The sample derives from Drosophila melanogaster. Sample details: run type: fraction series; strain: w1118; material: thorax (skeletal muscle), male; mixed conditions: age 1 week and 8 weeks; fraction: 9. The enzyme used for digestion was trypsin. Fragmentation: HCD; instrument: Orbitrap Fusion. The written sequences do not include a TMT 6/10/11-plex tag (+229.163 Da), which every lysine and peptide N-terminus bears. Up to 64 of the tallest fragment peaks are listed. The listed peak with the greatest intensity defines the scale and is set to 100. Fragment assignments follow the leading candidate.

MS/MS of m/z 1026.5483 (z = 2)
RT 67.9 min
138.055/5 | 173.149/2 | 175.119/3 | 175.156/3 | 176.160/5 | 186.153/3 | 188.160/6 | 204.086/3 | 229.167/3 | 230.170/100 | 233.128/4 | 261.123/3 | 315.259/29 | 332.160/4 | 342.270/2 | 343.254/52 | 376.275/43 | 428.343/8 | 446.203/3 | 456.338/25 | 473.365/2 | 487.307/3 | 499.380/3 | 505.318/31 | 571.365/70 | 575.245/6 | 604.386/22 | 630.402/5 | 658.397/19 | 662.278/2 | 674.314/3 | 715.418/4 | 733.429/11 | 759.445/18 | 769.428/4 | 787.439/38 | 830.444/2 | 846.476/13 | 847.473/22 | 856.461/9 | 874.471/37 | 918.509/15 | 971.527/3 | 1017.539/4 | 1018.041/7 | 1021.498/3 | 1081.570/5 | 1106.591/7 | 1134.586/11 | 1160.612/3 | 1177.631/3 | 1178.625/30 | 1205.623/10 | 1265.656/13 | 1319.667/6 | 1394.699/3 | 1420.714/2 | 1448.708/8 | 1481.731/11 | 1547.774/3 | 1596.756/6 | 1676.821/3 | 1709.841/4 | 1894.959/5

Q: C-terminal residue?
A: Lysine, written K.

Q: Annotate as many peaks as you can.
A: 230.17: tag ion, 233.13: int PY-CO, 261.12: int PY, 315.26: a1, 332.16: int PYA, 343.25: b1, 376.28: y1, 428.34: a2, 446.20: int PYAN, 456.34: b2, 487.31: y2-H2O, 505.32: y2, 571.37: b3, 575.25: int PYANE, 604.39: y3, 630.40: a4, 658.40: b4, 674.31: int PYANEV, 715.42: y4-H2O, 733.43: y4, 759.45: a5, 769.43: b5-H2O, 787.44: b5, 830.44: y5-NH3, 846.48: a6, 847.47: y5, 856.46: b6-H2O, 874.47: b6, 918.51: y6, 971.53: b7, 1017.54: precursor-H2O²⁺, 1018.04: precursor-NH3²⁺, 1081.57: y7, 1106.59: a8, 1134.59: b8, 1160.61: y8-H2O, 1177.63: a9, 1178.63: y8, 1205.62: b9, 1265.66: y9, 1319.67: b10, 1394.70: y10, 1420.71: a11, 1448.71: b11, 1481.73: y11, 1547.77: b12, 1596.76: y12, 1676.82: b13, 1709.84: y13

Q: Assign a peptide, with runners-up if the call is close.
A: LIDSESPYANEVEK (prob. 0.99)

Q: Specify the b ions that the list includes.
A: b1, b2, b3, b4, b5, b6, b7, b8, b9, b10, b11, b12 and b13.

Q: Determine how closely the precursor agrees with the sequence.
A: m/z (calc) = 1026.5487; error = -0.4 ppm.

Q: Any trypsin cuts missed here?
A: None present.

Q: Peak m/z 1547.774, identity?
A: m/z: 1547.774 | Ion: b12 | Description: the first 12 residues (LIDSESPYANEV), charge 1+